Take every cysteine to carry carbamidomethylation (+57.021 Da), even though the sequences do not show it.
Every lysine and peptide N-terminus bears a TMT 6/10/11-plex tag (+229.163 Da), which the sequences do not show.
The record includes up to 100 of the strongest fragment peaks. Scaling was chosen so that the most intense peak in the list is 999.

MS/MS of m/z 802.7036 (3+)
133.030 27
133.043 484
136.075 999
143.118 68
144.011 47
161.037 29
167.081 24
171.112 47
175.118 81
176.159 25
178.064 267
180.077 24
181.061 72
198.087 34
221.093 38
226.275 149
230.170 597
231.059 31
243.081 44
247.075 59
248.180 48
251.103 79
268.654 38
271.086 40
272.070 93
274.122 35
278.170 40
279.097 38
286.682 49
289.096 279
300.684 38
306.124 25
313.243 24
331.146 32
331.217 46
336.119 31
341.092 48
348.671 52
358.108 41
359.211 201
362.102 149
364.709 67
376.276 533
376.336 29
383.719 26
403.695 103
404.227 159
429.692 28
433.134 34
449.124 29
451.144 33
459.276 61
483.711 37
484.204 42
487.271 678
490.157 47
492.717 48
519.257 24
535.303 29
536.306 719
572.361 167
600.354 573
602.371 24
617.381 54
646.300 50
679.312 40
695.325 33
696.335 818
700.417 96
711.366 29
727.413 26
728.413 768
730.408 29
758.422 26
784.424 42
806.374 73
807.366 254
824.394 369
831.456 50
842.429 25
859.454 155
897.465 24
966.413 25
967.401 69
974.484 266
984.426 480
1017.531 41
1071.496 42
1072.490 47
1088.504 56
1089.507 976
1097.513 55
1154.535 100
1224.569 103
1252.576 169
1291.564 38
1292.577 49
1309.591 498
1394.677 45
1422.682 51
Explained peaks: 376.28 is y1 | 536.31 is y2 | 268.65 is y2^2+ | 696.34 is y3 | 348.67 is y3^2+ | 824.39 is y4 | 984.43 is y5 | 492.72 is y5^2+ | 1097.51 is y6 | 1154.54 is y7 | 359.21 is b1 | 487.27 is b2 | 600.35 is b3 | 728.41 is b4 | 859.45 is b5 | 974.48 is b6 | 1089.51 is b7 | 1252.58 is b8 | 1309.59 is b9 | 1422.68 is b10 | 679.31 is y3-NH3 | 807.37 is y4-NH3 | 967.40 is y5-NH3 | 484.20 is y5-NH3^2+ | 842.43 is b5-NH3 | 1071.50 is b7-H2O | 1072.49 is b7-NH3 | 1292.58 is b9-NH3 | 331.22 is a1 | 459.28 is a2 | 572.36 is a3 | 700.42 is a4 | 831.46 is a5 | 1224.57 is a8 | 1394.68 is a10 | 143.12 is int. GL-CO | 171.11 is int. GL | 221.09 is int. YG | 231.06 is int. DD | 247.08 is int. MD | 251.10 is int. DY-CO | 274.12 is int. LC | 279.10 is int. DY | 289.10 is int. CQ | 331.15 is int. GLC | 336.12 is int. DYG | 362.10 is int. MDD | 449.12 is int. CQC | 451.14 is int. DDYG | 490.16 is int. QMDD | 133.04 is imm C(cam) | 136.08 is imm Y | 230.17 is tag ion
Candidate sequences:
1) EQIQMDDYGLCQCCK (almost certain, 99%)
Formula: C93[13C]8H162N24[15N]2O33S4; Error: +0.0 ppm; Intensity explained: 83%; Bonds covered: 14 of 14; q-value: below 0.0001; Species: Homo sapiens; Observed mass: 2405.089 Da; Order taken from the database: none

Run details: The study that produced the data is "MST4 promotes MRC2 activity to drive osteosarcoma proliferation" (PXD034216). The biological source of the sample is Homo sapiens. Peptides were produced with trypsin as the protease. MS instrument: Orbitrap Fusion | fragmentation: HCD.